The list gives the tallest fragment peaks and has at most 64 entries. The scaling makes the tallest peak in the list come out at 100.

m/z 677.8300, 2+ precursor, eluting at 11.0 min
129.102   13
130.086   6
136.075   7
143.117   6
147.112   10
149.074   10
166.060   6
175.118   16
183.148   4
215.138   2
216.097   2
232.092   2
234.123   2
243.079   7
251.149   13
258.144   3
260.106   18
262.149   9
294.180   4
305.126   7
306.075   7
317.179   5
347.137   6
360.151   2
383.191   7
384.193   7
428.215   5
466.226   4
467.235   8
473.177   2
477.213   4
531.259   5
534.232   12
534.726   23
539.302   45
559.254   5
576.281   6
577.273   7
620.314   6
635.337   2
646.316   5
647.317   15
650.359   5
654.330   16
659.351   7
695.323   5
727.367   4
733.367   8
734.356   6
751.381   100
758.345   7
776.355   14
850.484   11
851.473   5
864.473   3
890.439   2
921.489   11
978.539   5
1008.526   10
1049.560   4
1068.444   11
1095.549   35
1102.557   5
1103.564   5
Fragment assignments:
175.118 y1
216.097 int(QS)
232.092 int(SSG)
243.079 b2-NH3
251.149 int(HI)
258.144 int(SGI)
260.106 b2
347.137 b3
360.151 int(QSSG)
383.191 int(GIPN[Deamidated])
473.177 b5-H2O
534.232 b11++
539.302 y5
577.273 int(PN[Deamidated]GGHI)
654.330 y6
734.356 y7-NH3
751.381 y7
864.473 y8
921.489 y9
1008.526 y10
1095.549 y11
Candidates, best first:
- MQSSGIPN[Deamidated]GGHIR - very strong, 99%
Calculated mass: 1353.6459 Da
Error: -0.4 ppm
Bonds covered: 9 of 12
Organism: Homo sapiens
Measured neutral mass: 1353.645 Da

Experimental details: Biological source: Homo sapiens. Sample details: run type: fraction series; strain: HEK293; material: cells; dose: 1 mg peptide; fraction: 04. Protein digestion was performed with trypsin. Fragmentation mode: HCD.